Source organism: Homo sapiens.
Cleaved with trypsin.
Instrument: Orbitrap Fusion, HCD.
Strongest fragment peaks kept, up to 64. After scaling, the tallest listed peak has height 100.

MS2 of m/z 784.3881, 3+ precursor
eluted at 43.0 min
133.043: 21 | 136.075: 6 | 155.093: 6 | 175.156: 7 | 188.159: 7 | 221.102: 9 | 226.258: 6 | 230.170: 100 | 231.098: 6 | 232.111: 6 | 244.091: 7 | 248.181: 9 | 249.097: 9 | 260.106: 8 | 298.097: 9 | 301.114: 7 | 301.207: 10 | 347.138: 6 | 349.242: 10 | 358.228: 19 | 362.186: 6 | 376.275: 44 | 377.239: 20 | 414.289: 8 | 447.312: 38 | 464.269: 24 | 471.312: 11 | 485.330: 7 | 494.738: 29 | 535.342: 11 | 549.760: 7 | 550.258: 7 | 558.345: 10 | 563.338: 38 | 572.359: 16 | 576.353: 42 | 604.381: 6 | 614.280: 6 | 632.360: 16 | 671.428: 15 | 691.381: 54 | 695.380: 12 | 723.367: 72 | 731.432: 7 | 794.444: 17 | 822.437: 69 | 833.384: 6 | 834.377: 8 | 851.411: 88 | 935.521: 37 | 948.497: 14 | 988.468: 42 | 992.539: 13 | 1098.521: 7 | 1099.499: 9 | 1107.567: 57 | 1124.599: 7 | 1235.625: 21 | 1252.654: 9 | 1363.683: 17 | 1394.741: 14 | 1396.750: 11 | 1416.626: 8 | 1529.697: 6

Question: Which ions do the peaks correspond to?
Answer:
immonium C(cam) 133.043
cleaved tag 230.170
internal VC[Carbamidomethyl]-28 232.111
internal DQ 244.091
internal VC[Carbamidomethyl] 260.106
internal HC[Carbamidomethyl] 298.097
internal GDQ 301.114
internal SVC[Carbamidomethyl] 347.138
a1 349.242
y1 376.275
b1 377.239
y2 447.312
b2 464.269
y6(2+) 494.738
a3 535.342
y7-18(2+) 549.760
y7-17(2+) 550.258
y3-18 558.345
b3 563.338
y3 576.353
y8-17(2+) 614.280
y4 691.381
b4 723.367
a5 794.444
b5 822.437
y5-17 834.377
y5 851.411
b6 935.521
y6 988.468
b7 992.539
y7-18 1098.521
y7-17 1099.499
b8 1107.567
b9 1235.625
b10 1363.683
y10 1416.626

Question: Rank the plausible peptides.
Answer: [TMT6plex]-FSVC[Carbamidomethyl]VLGDQQHC[Carbamidomethyl]DEAK[TMT6plex]
Confidence: 99%

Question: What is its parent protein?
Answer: Large ribosomal subunit protein uL1 (RPL10A, P62906), residues 63 to 78.